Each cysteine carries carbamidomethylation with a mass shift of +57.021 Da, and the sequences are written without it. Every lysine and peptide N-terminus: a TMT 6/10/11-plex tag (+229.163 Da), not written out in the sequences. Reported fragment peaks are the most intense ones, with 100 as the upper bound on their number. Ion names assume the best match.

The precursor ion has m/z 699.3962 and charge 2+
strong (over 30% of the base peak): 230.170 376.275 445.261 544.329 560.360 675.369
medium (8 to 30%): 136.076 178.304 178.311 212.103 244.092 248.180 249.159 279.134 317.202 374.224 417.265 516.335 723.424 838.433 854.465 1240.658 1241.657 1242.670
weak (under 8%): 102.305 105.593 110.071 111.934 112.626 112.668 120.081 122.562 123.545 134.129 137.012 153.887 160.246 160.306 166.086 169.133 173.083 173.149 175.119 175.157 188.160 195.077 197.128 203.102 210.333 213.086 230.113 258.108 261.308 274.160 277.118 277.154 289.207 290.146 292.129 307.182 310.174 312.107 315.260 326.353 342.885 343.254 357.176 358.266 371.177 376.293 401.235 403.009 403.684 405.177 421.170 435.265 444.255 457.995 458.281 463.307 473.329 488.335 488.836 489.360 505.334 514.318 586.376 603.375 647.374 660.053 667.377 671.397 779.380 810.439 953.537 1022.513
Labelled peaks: intact tag at 230.170; y3 at 560.360; b5 at 675.369; b4 at 544.329; b3 at 445.261; y1 at 376.275; b6 at 838.433; y4 at 723.424; y5 at 854.465; a3 at 417.265; b1 at 317.202; a4 at 516.335; b2 at 374.224; immonium Y at 136.076; y2 at 463.307; a6 at 810.439; a5 at 647.374; a1 at 289.207; y1-H2O at 358.266; y6 at 953.537; b8 at 1022.513
Peptide call: SGAVMYPSK, 0.99
Modified residues: only the fixed ones | Formula: C57[13C]8H106N12[15N]2O17S | Theoretical neutral mass: 1396.7790 Da | Error: -0.8 ppm | Protein match: NADH dehydrogenase [ubiquinone] iron-sulfur protein 2, mitochondrial (Ndufs2, Q91WD5) | Position in protein: 48-56 | Organism: Mus musculus | Peptide ends: one end was not made by the enzyme | Order not shown by the fragments: none

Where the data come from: The biological material was derived from Mus musculus. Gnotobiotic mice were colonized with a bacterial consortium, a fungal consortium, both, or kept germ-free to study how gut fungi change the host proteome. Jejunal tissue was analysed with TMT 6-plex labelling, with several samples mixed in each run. Recorded for this sample: material: jejunal tissue. Enzyme: trypsin. Peptides were fragmented with HCD and the spectra were recorded on Orbitrap Fusion Lumos.